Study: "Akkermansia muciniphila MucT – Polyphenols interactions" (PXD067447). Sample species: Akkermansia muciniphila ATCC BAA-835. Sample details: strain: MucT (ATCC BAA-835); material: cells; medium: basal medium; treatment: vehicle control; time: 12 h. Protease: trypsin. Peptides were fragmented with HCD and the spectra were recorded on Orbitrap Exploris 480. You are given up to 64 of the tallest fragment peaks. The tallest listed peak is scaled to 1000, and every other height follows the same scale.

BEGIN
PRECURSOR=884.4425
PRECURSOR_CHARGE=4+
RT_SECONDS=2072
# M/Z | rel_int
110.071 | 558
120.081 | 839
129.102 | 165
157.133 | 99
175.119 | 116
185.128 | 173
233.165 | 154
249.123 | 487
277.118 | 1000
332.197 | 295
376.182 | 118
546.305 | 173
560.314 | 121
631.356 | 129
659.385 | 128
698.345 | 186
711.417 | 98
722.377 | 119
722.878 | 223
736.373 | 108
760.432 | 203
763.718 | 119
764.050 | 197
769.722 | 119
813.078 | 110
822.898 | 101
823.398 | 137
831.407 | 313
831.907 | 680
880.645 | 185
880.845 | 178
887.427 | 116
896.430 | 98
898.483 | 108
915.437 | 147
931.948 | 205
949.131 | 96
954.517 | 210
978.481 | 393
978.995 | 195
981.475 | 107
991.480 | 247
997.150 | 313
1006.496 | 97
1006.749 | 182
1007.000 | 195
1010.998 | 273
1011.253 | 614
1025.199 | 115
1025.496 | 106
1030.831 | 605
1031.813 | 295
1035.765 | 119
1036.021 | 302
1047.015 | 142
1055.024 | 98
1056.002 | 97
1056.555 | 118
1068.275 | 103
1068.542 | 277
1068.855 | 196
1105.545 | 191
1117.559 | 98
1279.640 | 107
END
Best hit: LAFITGSTGESSSMQLEERKEIYSAWKEASAK, probability 90%
Molecular formula: C154H244N40O53S | Precursor mass error: +1.7 ppm | Cleavages seen: 9 of 31 | Observed mass: 3533.741 Da
Ion assignments: 120.081 (imm(F)); 129.102 (y1-H2O); 157.133 (a2); 185.128 (b2); 332.197 (b3); 896.430 (y23+++); 898.483 (y15++); 915.437 (y24+++); 949.131 (y25+++); 997.150 (y27+++); 1030.831 (y28+++); 1068.542 (y29+++); 1117.559 (y30+++); 1279.640 (b23++)
Likely interfering peptide: FEVPSRLEKIEDPNDANHLTFVAEPFENGYGHTLGNSLR (5+), giving 175.119 (y1); 277.118 (b2); 546.305 (y5); 659.385 (y6); 760.432 (y7); 954.517 (y9)